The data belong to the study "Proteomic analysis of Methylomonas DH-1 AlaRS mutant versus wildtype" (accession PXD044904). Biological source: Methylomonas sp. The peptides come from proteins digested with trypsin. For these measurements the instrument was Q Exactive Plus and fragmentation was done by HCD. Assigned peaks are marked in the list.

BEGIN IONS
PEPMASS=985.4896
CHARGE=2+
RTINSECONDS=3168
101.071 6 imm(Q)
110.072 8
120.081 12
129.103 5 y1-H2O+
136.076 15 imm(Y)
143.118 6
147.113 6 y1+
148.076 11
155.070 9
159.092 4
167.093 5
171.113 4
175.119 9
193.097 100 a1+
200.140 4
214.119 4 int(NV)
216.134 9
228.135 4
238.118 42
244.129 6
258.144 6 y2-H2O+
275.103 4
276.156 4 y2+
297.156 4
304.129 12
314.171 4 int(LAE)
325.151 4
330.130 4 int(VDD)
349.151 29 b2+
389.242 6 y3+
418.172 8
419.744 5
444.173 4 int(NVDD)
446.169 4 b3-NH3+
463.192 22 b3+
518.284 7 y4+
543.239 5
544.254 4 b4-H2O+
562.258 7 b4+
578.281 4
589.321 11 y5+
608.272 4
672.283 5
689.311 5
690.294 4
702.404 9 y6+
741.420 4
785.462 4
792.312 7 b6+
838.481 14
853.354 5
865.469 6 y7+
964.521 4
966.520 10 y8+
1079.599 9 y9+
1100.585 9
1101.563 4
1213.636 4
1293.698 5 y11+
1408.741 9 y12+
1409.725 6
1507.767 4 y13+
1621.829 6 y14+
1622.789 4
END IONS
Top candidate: (+57.02)-YQNVDDVITYLAEIEK
Certainty: moderate
Alternative assignments: none in contention
Observed mass: 1968.965 Da